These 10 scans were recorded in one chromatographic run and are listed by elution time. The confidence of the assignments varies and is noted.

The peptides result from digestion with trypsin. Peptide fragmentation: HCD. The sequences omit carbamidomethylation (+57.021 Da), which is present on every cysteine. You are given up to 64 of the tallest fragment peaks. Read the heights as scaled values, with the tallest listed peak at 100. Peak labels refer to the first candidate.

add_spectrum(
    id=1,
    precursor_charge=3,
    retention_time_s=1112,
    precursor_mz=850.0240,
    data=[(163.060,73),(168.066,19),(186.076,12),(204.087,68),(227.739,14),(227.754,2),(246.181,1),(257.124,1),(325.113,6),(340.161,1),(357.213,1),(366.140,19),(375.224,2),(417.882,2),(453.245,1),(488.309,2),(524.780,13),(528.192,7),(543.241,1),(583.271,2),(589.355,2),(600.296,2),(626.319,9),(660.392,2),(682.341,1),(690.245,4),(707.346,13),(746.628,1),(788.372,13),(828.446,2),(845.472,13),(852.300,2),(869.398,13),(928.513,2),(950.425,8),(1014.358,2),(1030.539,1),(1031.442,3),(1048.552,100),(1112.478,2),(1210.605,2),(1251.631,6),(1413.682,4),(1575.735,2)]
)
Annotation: y2 +VK = 246.181, y3 +E = 375.224, y4 +I = 488.309, y5 +T = 589.355, y6 +A = 660.392, b3 +ANA = 257.124, b6 +TIE = 600.296, y3-H2O = 357.213, b4-H2O = 340.161, b5-H2O = 453.245, b6-NH3 = 583.271, b7-NH3 = 682.341, HexNAc-2H2O oxonium = 168.066, HexNAc-H2O oxonium = 186.076, HexNAc oxonium = 204.087, HexHexNAc oxonium = 366.140, Y2+++ = 417.882, Y1++ = 524.780, Hex2HexNAc oxonium = 528.192, Y2++ = 626.319, Y3++ = 707.346, Y4++ = 788.372, Y0 = 845.472, Y5++ = 869.398, Y1 = 1048.552, Y2 = 1251.631, Y3 = 1413.682, Y4 = 1575.735
Plausible peptides:
1. AN(+1702.58)ATIEVK [90%]

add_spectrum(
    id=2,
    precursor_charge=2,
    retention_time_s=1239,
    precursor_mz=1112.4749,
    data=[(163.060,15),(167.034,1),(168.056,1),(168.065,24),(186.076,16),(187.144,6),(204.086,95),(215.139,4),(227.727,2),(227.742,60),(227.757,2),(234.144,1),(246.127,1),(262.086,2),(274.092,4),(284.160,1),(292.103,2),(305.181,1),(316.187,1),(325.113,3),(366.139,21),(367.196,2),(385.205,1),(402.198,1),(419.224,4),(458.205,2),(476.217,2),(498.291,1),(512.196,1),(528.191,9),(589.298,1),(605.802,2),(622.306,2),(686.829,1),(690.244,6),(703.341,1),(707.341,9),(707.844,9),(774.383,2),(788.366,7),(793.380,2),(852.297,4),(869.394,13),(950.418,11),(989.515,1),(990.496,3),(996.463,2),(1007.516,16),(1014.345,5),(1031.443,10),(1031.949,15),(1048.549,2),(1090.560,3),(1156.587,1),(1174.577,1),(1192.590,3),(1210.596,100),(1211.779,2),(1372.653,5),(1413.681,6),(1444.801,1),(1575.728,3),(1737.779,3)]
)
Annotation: y2 +SK = 234.144, y3 +A = 305.181, b6 = 703.341, b7 +A = 774.383, HexNAc-2H2O oxonium = 168.065, HexNAc-H2O oxonium = 186.076, HexNAc oxonium = 204.086, HexHexNAc oxonium = 366.139, Hex2HexNAc oxonium = 528.191, Y1++ = 605.802, Y2++ = 707.341, Y3++ = 788.366, Y4++ = 869.394, Y5++ = 950.418, Y0 = 1007.516, Y1 = 1210.596, Y2 = 1413.681, Y3 = 1575.728, Y4 = 1737.779, Y2++ M+1 = 707.844
Plausible peptides:
1. NVTEKMASK carrying about 1216 Da of N-glycan of unsettled composition [90%]

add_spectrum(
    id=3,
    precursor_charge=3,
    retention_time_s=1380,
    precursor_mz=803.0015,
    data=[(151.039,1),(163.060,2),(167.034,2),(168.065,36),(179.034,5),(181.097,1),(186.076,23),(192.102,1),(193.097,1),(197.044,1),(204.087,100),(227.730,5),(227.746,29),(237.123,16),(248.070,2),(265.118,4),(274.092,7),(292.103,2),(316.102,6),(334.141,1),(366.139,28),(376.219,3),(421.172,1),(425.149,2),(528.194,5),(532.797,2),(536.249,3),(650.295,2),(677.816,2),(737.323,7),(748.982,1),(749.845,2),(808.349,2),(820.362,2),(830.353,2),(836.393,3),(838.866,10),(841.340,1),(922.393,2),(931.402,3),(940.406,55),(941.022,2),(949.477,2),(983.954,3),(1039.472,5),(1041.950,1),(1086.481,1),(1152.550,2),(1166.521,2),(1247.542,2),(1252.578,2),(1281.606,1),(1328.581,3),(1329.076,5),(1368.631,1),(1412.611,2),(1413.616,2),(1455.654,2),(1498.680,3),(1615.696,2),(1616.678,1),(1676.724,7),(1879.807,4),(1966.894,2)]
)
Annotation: y3 +TQK = 376.219, y4 +C = 536.249, y5 +N = 650.295, y6 +S = 737.323, y7 +V = 836.393, y8 +L = 949.477, y11 +SSE = 1252.578, y12 +C = 1412.611, b2 +TY = 265.118, b3 +C = 425.149, b7 = 841.340, b8 +V = 940.406, b8-H2O = 922.393, a2 = 237.123, HexNAc-2H2O oxonium = 168.065, HexNAc-H2O oxonium = 186.076, HexNAc oxonium = 204.087, HexHexNAc oxonium = 366.139, Hex2HexNAc oxonium = 528.194, Y3+++ = 748.982, Y0++ = 838.866, Y2++ = 1041.950, Y0 = 1676.724, Y1 = 1879.807, internal-CS = 248.070, y12 M+1 = 1413.616
Plausible peptides:
1. TYCSSELVSNCTQK carrying about 730 Da of N-glycan of unsettled composition [90%]

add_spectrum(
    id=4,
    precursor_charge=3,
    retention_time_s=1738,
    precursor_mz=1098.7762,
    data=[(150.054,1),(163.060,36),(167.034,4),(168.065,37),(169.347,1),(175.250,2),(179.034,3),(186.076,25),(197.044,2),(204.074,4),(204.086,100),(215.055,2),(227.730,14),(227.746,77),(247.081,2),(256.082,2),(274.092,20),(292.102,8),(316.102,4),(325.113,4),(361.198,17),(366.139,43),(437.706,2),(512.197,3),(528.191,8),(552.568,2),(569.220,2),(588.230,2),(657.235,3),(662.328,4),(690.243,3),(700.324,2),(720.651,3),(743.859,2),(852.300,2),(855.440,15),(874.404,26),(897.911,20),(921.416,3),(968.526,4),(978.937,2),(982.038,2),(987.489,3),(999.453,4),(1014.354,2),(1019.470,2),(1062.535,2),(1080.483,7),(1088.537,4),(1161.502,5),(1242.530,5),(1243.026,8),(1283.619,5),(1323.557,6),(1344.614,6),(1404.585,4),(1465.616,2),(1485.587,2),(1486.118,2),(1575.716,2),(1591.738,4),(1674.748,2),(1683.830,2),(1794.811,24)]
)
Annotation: y2 +WR = 361.198, y5 +SVD = 662.328, y7 +PD = 874.404, y7++ = 437.706, y8 +L = 987.489, y9 +T = 1088.537, b6-NH3 = 588.230, b7-H2O = 700.324, HexNAc-2H2O oxonium = 168.065, HexNAc-H2O oxonium = 186.076, HexNAc oxonium = 204.086, HexHexNAc oxonium = 366.139, Hex2HexNAc oxonium = 528.191, Y3+++ = 720.651, Y1++ = 897.911, Y3++ = 1080.483, Y4++ = 1161.502, Y5++ = 1242.530, Y0 = 1591.738, Y1 = 1794.811, Y5++ M+1 = 1243.026
Plausible peptides:
1. SSSNQTLPDSVDWR, glycosylated (about 1703 Da of glycan, composition uncertain) [90%]

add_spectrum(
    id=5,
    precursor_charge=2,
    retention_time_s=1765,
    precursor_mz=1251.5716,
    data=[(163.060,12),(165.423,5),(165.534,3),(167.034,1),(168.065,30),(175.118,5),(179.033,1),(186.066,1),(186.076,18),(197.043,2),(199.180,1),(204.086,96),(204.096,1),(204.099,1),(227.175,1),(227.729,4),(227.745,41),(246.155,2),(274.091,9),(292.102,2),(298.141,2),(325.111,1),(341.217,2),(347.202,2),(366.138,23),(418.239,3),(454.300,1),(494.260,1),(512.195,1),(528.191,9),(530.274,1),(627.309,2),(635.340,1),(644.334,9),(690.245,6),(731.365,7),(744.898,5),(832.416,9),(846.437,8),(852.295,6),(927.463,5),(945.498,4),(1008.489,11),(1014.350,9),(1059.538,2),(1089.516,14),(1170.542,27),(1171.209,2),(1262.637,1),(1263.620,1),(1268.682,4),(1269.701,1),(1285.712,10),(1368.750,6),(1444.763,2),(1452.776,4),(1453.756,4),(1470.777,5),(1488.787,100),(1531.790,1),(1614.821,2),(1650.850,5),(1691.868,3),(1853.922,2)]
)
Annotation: y1 +R = 175.118, y2 +A = 246.155, y3 +T = 347.202, y4 +A = 418.239, y6 +PE = 644.334, y7 +S = 731.365, y8 +T = 832.416, y9 +L = 945.498, y10 +N = 1059.538, y10++ = 530.274, b2 +LL = 227.175, b3 +N = 341.217, b4 +L = 454.300, y6-NH3 = 627.309, a2 = 199.180, HexNAc-2H2O oxonium = 168.065, HexNAc-H2O oxonium = 186.076, HexNAc oxonium = 204.086, HexHexNAc oxonium = 366.138, Hex2HexNAc oxonium = 528.191, Y1++ = 744.898, Y2++ = 846.437, Y3++ = 927.463, Y4++ = 1008.489, Y5++ = 1089.516, Y0 = 1285.712, Y1 = 1488.787, Y2 = 1691.868, Y3 = 1853.922, internal-PEA = 298.141
Plausible peptides:
1. LLNLTSPEATAR, glycosylated (about 1216 Da of glycan, composition uncertain) [90%]

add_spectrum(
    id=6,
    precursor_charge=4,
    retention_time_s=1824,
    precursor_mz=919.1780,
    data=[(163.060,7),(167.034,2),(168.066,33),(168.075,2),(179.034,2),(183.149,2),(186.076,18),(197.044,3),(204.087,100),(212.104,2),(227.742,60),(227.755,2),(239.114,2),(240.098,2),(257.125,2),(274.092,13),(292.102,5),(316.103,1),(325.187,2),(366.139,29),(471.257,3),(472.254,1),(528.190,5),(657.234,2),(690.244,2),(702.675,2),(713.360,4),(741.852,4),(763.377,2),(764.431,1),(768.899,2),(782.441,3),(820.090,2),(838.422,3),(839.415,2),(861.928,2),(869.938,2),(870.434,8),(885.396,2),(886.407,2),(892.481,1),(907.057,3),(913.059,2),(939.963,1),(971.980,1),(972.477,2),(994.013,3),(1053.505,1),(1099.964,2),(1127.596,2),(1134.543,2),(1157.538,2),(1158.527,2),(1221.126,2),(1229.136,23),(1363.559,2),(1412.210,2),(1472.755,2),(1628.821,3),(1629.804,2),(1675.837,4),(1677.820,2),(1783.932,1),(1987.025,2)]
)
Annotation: no assignments
Plausible peptides: no reliable match

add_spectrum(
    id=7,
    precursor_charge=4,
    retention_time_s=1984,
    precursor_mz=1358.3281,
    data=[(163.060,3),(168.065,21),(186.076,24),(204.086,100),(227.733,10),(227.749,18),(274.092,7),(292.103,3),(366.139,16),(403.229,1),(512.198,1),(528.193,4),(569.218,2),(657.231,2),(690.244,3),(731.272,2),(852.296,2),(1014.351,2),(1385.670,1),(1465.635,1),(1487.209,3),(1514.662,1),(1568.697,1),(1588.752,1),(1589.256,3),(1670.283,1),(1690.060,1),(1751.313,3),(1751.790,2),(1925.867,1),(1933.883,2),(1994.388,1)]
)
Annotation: no assignments
Plausible peptides: none found

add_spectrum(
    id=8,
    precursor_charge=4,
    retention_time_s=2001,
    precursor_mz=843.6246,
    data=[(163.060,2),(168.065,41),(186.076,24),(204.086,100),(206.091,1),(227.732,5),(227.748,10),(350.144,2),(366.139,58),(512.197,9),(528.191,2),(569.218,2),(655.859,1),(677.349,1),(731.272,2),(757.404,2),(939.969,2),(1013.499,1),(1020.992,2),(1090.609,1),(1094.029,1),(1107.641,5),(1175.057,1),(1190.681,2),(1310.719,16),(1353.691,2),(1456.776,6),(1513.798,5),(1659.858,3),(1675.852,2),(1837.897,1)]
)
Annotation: no assignments
Plausible peptides: no confident match

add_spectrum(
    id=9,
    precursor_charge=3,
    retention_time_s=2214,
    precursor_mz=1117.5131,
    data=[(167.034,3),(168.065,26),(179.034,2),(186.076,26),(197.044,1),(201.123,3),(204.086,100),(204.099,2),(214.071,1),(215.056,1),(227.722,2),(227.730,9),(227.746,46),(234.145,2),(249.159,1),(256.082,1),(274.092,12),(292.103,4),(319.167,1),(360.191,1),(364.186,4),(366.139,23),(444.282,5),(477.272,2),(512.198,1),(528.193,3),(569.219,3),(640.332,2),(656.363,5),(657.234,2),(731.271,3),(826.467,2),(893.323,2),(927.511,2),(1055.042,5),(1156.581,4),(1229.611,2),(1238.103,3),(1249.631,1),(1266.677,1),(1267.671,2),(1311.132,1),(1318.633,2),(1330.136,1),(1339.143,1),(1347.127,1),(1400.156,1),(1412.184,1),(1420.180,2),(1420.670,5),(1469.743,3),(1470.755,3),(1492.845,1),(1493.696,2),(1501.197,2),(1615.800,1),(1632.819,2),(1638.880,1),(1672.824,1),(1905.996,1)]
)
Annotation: y2 +SK = 234.145, y4 +PL = 444.282, y6 +PD = 656.363, y8 +GL = 826.467, y9 +T = 927.511, y12 +PNQ = 1266.677, b2 +TV = 201.123, b3 +Y = 364.186, b4 +L = 477.272, b5 +Y = 640.332, y12-NH3 = 1249.631, HexNAc-2H2O oxonium = 168.065, HexNAc-H2O oxonium = 186.076, HexNAc oxonium = 204.086, HexHexNAc oxonium = 366.139, HexHexNAcFuc oxonium = 512.198, Hex2HexNAc oxonium = 528.193, Y1++ = 1055.042, Y2++ = 1156.581, Y2+Fuc++ = 1229.611, Y4++ = 1318.633, Y0 = 1905.996, y12 M+1 = 1267.671
Plausible peptides:
1. TVYLYPNQTGLPDPLSK with an N-glycan of about 1445 Da, composition not settled [90%]

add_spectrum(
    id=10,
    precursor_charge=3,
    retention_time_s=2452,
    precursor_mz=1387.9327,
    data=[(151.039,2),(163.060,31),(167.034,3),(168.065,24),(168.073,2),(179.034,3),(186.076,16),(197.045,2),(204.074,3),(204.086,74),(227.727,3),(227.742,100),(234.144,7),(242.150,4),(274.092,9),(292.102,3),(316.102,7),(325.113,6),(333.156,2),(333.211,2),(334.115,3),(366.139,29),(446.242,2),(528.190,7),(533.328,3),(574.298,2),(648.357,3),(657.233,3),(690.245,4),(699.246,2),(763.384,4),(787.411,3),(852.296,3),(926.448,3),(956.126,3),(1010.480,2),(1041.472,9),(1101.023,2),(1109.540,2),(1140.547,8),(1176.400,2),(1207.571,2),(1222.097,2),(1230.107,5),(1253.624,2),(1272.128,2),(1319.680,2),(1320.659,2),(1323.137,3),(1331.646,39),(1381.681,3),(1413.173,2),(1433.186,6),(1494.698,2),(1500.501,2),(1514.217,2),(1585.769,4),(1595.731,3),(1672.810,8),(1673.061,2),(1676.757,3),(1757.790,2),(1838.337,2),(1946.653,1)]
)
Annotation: y2 +SK = 234.144, y3 +V = 333.211, y5 +SL = 533.328, y6 +D = 648.357, y7 +D = 763.384, y8 +Y = 926.448, y9 +D = 1041.472, y10 +V = 1140.547, y11 +I = 1253.624, y12 +Q = 1381.681, y14 +GF = 1585.769, y15 +S = 1672.810, y21++ = 1109.540, b2 +IQ = 242.150, b4 +FG = 446.242, b6 +GA = 574.298, b8 +NV = 787.411, b13 = 1319.680, y21-NH3++ = 1101.023, HexNAc-2H2O oxonium = 168.065, HexNAc-H2O oxonium = 186.076, HexNAc oxonium = 204.086, HexHexNAc oxonium = 366.139, Hex2HexNAc oxonium = 528.190, Y0++ = 1230.107, Y1++ = 1331.646, Y2++ = 1433.186, Y3++ = 1514.217, internal-QFG = 333.156
Plausible peptides:
1. IQFGGANVSGFQIVDYDDSLVSK with an N-glycan of about 1703 Da, composition not settled [90%]